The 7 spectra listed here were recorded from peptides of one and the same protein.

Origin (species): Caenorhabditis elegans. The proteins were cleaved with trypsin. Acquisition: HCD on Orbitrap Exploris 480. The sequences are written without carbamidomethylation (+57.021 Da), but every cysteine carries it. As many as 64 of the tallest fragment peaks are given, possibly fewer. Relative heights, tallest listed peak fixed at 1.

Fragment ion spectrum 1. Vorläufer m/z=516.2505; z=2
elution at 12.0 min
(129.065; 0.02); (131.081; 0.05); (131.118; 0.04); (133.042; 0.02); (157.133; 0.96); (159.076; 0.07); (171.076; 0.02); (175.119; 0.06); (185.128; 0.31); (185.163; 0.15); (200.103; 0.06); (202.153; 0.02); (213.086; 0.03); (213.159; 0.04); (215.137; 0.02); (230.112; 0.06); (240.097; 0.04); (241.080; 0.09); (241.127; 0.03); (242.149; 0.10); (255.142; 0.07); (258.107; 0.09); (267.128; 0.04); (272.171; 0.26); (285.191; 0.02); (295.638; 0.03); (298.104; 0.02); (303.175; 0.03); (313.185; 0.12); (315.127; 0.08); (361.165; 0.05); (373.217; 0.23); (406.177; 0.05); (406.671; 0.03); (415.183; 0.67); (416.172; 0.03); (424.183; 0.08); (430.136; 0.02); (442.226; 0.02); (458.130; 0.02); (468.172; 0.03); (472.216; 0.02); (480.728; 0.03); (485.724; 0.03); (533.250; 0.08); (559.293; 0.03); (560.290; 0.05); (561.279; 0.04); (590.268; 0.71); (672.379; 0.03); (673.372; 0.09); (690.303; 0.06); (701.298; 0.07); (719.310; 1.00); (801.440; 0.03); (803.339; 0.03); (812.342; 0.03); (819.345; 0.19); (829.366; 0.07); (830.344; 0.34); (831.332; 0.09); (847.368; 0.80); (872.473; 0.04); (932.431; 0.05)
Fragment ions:
y1 +R: 175.12
y2 +P: 272.17
y3 +T: 373.22
y4 +C: 533.25
y4(2+): 267.13
y5 +G: 590.27
y5(2+): 295.64
y6 +E: 719.31
y7 +Q: 847.37
y7(2+): 424.18
y8(2+) +L: 480.73
b2 +AL: 185.13
b3 +Q: 313.19
b4 +E: 442.23
y2-NH3: 255.14
y6-H2O: 701.30
y7-H2O: 829.37
y7-NH3: 830.34
y7-H2O(2+): 415.18
y8-NH3(2+): 472.22
a2: 157.13
a3: 285.19
QE-CO internal: 230.11
QE-H2O internal: 240.10
LQ internal: 242.15
QE internal: 258.11
QEG internal: 315.13
immonium C(cam): 133.04
Putative peptide: ALQEGCTPR, probability 99%

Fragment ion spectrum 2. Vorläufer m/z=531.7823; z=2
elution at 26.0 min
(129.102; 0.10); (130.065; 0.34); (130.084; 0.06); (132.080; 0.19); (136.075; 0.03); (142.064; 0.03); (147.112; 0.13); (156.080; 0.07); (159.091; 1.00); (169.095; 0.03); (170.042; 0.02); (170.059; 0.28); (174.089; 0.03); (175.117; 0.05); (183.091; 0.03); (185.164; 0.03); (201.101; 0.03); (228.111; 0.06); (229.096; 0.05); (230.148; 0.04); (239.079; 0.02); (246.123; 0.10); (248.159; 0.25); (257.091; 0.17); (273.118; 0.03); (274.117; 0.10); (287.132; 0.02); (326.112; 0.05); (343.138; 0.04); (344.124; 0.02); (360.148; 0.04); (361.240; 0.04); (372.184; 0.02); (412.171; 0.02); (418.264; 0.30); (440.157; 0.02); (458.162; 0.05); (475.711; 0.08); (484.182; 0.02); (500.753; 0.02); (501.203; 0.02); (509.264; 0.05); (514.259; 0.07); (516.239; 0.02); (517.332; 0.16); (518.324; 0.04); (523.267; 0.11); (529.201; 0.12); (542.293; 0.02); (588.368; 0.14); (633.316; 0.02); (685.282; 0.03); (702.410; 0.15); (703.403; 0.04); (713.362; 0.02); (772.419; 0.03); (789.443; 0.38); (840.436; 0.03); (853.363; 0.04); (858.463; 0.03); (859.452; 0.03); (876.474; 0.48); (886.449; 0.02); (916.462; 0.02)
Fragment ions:
y1 +K: 147.11
y2 +T: 248.16
y3 +I: 361.24
y4 +G: 418.26
y5 +V: 517.33
y6 +A: 588.37
y7 +N: 702.41
y8 +S: 789.44
y9 +S: 876.47
b2 +WS: 274.12
y1-H2O: 129.10
y1-NH3: 130.08
y2-H2O: 230.15
y8-NH3: 772.42
y9-H2O: 858.46
y9-NH3: 859.45
b3-H2O: 343.14
b4-NH3: 458.16
b5-NH3: 529.20
a2: 246.12
prec-NH3(2+): 523.27
SNA internal: 273.12
SSNA internal: 360.15
SNAV internal: 372.18
immonium W: 159.09
Putative peptide: WSSNAVGITK, probability 99%

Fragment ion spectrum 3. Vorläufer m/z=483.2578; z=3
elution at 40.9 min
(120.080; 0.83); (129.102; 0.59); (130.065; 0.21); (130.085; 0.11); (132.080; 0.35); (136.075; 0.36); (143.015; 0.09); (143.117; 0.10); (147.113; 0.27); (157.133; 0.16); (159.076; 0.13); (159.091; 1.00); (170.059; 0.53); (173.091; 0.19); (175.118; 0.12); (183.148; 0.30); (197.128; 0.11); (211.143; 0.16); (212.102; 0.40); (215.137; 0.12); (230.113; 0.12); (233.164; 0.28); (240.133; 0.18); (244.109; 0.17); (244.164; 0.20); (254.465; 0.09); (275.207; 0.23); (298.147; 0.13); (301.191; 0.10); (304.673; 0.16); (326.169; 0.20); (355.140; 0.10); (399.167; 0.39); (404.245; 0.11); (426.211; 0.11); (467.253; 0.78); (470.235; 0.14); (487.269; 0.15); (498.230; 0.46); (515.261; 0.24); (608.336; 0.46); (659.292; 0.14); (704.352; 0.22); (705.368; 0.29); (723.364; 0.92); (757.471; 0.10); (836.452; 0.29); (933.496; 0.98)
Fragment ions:
y1 +K: 147.11
y2 +K: 275.21
y3 +E: 404.25
y5 +GF: 608.34
y5(2+): 304.67
y6 +D: 723.36
y7 +L: 836.45
y8 +P: 933.50
y8(2+): 467.25
b2 +WG: 244.11
b5 +TAV: 515.26
y1-H2O: 129.10
y1-NH3: 130.09
GT internal: 159.08
TA internal: 173.09
PL-CO internal: 183.15
VP internal: 197.13
PL internal: 211.14
GTA-H2O internal: 212.10
GTA internal: 230.11
PLD internal: 326.17
immonium F: 120.08
immonium W: 159.09
Putative peptide: WGTAVPLDGFEKK, probability 99%

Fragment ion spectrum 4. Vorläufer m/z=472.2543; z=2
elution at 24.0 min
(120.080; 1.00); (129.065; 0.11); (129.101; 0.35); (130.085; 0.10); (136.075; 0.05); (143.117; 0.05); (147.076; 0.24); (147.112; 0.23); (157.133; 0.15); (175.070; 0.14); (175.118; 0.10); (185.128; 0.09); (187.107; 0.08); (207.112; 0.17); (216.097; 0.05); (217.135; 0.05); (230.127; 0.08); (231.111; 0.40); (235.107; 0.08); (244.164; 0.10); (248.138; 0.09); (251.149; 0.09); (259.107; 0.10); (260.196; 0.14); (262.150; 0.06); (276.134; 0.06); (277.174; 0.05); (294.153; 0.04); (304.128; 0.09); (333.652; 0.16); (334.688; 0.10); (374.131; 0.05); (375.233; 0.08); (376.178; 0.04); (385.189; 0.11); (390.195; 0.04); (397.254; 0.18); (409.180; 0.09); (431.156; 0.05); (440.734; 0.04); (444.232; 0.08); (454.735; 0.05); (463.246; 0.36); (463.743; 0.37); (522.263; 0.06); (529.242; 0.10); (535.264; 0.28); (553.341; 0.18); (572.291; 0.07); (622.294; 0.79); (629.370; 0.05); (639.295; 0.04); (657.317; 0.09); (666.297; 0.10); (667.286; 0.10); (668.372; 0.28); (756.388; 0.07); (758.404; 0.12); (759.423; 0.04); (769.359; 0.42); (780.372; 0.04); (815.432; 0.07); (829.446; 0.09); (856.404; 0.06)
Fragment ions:
y1 +K: 147.11
y2 +L: 260.20
y3 +H: 397.25
y5 +GV: 553.34
y5(2+): 277.17
y6 +D: 668.37
y6(2+): 334.69
y7 +F: 815.43
b2 +QF: 276.13
y1-H2O: 129.10
y1-NH3: 130.09
b2-NH3: 259.11
b3-NH3: 374.13
b4-NH3: 431.16
b5-H2O: 529.24
b6-H2O: 666.30
b6-NH3: 667.29
b6-H2O(2+): 333.65
b7-NH3: 780.37
b7-H2O(2+): 390.20
a2: 248.14
prec-H2O(2+): 463.25
prec-NH3(2+): 463.74
HL internal: 251.15
GVH internal: 294.15
DGVH internal: 409.18
immonium F: 120.08
Putative peptide: QFDGVHLK, probability 99%

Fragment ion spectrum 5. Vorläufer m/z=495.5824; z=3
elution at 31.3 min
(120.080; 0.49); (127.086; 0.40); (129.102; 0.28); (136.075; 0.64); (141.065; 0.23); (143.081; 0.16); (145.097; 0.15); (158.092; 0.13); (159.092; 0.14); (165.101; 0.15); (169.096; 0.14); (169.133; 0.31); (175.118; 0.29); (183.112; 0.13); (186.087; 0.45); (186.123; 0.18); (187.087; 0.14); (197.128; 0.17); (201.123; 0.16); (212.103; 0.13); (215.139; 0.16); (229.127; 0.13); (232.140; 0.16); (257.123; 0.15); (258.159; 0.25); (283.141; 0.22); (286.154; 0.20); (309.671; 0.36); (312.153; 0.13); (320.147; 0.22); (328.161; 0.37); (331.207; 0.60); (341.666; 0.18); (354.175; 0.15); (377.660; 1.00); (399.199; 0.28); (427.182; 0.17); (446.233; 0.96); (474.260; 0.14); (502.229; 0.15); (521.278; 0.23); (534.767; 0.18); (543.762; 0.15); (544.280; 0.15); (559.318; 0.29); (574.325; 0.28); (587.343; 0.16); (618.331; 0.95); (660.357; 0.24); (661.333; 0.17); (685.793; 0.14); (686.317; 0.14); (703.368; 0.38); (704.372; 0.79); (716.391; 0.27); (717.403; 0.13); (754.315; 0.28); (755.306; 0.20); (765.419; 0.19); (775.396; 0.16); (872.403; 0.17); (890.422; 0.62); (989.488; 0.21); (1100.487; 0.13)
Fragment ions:
y1 +R: 175.12
y2 +G: 232.14
y3 +V: 331.21
y4 +D: 446.23
y5 +I: 559.32
y6 +T: 660.36
y7 +D: 775.40
y8 +D: 890.42
y9 +V: 989.49
b3 +GGA: 186.09
b4 +A: 257.12
b5 +A: 328.16
b6 +A: 399.20
y8-H2O: 872.40
y10-H2O(2+): 534.77
a3: 158.09
a4: 229.13
PVD internal: 312.15
PVDD internal: 427.18
Putative peptide: GGAAAAPVDDTIDVGR, probability 99%

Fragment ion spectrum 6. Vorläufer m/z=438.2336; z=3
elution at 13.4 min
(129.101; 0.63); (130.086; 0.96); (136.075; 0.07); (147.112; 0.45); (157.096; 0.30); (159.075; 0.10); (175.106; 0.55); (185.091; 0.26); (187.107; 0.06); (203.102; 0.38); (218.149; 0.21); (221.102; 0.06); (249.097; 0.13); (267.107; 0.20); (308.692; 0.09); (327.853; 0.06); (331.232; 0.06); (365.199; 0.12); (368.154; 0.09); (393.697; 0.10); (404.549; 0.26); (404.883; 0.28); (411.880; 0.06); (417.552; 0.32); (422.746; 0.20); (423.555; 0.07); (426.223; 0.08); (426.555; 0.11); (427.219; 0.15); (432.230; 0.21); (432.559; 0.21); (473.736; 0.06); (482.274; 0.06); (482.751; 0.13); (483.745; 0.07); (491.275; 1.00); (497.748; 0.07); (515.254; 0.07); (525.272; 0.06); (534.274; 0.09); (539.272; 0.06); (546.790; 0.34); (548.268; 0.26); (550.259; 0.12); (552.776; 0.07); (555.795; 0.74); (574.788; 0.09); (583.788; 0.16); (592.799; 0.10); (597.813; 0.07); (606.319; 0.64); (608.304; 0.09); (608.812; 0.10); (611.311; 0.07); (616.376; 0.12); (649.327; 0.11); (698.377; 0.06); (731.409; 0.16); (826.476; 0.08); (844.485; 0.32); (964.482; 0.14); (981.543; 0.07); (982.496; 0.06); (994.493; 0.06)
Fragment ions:
y1 +K: 147.11
y2 +A: 218.15
y3 +L: 331.23
y5 +RE: 616.38
y5(2+): 308.69
y7 +LD: 844.49
y7(2+): 422.75
y8 +H: 981.54
y8(2+): 491.28
y8(3+): 327.85
y9(2+) +E: 555.80
y10(2+) +T: 606.32
y10(3+): 404.55
b2 +TT: 203.10
b9(2+): 548.27
b10(2+) +A: 583.79
y1-H2O: 129.10
y1-NH3: 130.09
y7-H2O: 826.48
y8-H2O(2+): 482.27
y9-H2O(2+): 546.79
b2-H2O: 185.09
b9-H2O(2+): 539.27
b10-H2O(2+): 574.79
a2: 175.11
prec-H2O(3+): 432.23
prec-NH3(3+): 432.56
EH-H2O internal: 249.10
EH internal: 267.11
TEH internal: 368.15
y10(3+) 13C: 404.88
Putative peptide: TTEHLDRELAK, probability 99%

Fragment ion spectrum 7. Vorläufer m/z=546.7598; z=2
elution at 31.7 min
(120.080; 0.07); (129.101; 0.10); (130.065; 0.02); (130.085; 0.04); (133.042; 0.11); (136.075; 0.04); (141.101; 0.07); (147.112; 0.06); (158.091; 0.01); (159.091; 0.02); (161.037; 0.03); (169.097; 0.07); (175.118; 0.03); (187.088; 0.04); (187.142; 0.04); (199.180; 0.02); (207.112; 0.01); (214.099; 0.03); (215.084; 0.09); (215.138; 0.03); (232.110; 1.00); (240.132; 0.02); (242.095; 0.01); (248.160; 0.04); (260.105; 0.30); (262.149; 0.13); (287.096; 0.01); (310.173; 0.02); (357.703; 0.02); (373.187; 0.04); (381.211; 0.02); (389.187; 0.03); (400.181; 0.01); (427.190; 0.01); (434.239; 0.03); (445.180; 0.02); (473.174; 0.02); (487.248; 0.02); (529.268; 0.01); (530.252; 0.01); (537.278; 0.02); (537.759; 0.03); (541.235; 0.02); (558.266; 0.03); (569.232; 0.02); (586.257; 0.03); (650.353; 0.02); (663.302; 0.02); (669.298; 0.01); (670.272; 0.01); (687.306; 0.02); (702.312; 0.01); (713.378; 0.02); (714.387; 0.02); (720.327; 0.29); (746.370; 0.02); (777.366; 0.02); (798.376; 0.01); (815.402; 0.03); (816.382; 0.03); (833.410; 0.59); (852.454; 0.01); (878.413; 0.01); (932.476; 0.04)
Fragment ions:
y1 +K: 147.11
y2 +T: 248.16
y3 +W: 434.24
y5 +DN: 663.30
y6 +G: 720.33
y7 +L: 833.41
y8 +V: 932.48
b2 +CV: 260.11
b3 +L: 373.19
y1-H2O: 129.10
y1-NH3: 130.09
y6-H2O: 702.31
y7-H2O: 815.40
y7-NH3: 816.38
b2-H2O: 242.10
a1: 133.04
a2: 232.11
prec-H2O(2+): 537.76
GDN internal: 287.10
LGDN internal: 400.18
GDNW internal: 473.17
immonium W: 159.09
Putative peptide: CVLGDNWTK, probability 99%

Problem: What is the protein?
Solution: Methionine--tRNA ligase, cytoplasmic (mars-1, Q20970).

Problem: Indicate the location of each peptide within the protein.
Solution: ALQEGCTPR (93-101), TTEHLDRELAK (232-242), WSSNAVGITK (247-256), WGTAVPLDGFEKK (274-286), CVLGDNWTK (304-312), QFDGVHLK (469-476), GGAAAAPVDDTIDVGR (744-759).

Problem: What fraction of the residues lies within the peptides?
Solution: Of 917 residues, they cover 76 (8%).